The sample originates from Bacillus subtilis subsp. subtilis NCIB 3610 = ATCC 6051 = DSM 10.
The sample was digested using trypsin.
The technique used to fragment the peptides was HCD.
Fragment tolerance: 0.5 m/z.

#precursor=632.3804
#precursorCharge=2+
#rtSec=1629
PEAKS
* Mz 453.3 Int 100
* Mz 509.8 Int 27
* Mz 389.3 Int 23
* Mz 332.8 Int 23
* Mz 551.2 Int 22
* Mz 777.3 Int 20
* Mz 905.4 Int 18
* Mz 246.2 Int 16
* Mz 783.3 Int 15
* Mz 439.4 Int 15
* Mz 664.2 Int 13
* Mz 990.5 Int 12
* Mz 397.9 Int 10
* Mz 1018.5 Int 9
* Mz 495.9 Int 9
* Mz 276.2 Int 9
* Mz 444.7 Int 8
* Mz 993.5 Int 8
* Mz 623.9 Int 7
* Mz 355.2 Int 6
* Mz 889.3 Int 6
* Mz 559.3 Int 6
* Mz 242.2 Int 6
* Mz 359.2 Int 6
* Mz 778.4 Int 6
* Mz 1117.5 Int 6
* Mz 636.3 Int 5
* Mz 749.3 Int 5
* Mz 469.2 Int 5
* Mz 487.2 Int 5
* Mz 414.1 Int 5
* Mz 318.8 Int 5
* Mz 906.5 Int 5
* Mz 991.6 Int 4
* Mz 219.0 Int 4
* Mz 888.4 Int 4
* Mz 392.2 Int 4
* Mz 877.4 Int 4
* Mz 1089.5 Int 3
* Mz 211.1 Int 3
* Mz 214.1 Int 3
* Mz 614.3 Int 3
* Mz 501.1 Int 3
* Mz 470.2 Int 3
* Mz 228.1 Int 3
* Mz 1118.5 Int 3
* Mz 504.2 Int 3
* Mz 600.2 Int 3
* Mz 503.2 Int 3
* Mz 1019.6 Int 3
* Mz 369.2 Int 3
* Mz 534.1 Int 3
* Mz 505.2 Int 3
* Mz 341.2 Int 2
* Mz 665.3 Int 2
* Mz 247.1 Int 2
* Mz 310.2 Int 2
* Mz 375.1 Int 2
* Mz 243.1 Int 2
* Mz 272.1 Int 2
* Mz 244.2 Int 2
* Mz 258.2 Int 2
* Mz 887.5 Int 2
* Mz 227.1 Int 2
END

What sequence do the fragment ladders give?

With m/z 632.3804 and charge 2+, the precursor has a neutral mass of 1262.746 Da.

y ladder, read from the C-terminal end, beginning with water plus a proton (19.018):
y2 246.2: +227.2 = possibly A + R, or K/Q + V, or L/I + N
y3 359.2: +113.0 = L/I
y4 487.2: +128.0 = K/Q
y5 600.2: +113.0 = L/I
Taking the last y ion from MH+ leaves 663.6 = residues left unassigned

The b-ion series, read from the N-terminus, with a start of 1.007 (one proton):
b? 414.1: +413.1 = residues left unassigned
b? 551.2: +137.1 = H
b? 664.2: +113.0 = L/I
b? 777.3: +113.1 = L/I
b? 905.4: +128.1 = K/Q
b? 1018.5: +113.1 = L/I
b? 1117.5: +99.0 = V
Mass difference, last b ion to MH+ minus H2O: 128.2 = K/Q

The steps fix (413.1 Da)HLL(K/Q)LV(K/Q), where a mass stands for residues that they leave open. L stands for leucine or isoleucine, which have the same mass.

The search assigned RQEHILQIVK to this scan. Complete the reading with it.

Gap 413.1 -> RQE (413.202)
The peptide's calculated mass is 1262.746 Da.

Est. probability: 99%
Assigned peaks:
mz,ion
246.2,y2 +VK
359.2,y3 +I
487.2,y4 +Q
600.2,y5 +L
414.1,b3 +RQE
551.2,b4 +H
664.2,b5 +I
332.8,b5^2
777.3,b6 +L
389.3,b6^2
905.4,b7 +Q
453.3,b7^2
1018.5,b8 +I
509.8,b8^2
1117.5,b9 +V
228.1,y2-H2O
341.2,y3-H2O
469.2,y4-H2O
534.1,b4-NH3
888.4,b7-NH3
636.3,a5
990.5,a8
665.3,b5 isotope
778.4,b6 isotope
906.5,b7 isotope
1019.6,b8 isotope
1118.5,b9 isotope